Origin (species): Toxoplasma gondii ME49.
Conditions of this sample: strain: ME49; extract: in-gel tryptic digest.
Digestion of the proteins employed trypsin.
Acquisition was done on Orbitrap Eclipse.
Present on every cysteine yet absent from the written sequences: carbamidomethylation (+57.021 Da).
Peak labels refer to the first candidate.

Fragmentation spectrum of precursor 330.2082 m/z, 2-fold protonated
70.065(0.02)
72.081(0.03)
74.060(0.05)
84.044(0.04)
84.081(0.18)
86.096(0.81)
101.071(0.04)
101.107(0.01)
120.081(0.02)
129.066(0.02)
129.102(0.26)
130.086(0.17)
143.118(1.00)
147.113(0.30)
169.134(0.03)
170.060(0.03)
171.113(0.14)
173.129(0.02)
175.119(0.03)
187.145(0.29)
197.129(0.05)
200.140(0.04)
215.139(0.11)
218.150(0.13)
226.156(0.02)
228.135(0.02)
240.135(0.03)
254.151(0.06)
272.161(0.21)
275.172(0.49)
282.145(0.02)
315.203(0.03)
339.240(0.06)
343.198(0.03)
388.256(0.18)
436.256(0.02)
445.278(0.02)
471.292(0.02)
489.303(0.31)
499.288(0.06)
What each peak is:
mz,ion
147.113,y1 +K
218.150,y2 +A
275.172,y3 +G
388.256,y4 +L
489.303,y5 +T
171.113,b2 +GL
272.161,b3 +T
129.102,y1-H2O
130.086,y1-NH3
200.140,y2-H2O
471.292,y5-H2O
254.151,b3-H2O
143.118,a2
101.071,int. GA-CO
129.066,int. GA
187.145,int. LT-CO
197.129,int. LT-H2O
215.139,int. LT
343.198,int. TLGA
74.060,Imm-T
84.081,Imm-K-NH3
86.096,Imm-L/I
101.107,Imm-K
Match: GLTLGAK
Probability: 95%
Mods: none
Matched intensity: 91%
Cleavages seen: 5 of 6
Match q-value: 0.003
Protein: Eukaryotic porin protein (TGME49_263300, A0A125YUK0)
Location: 88-94
Organism: Toxoplasma gondii
Residues the ladder does not order: G1-L2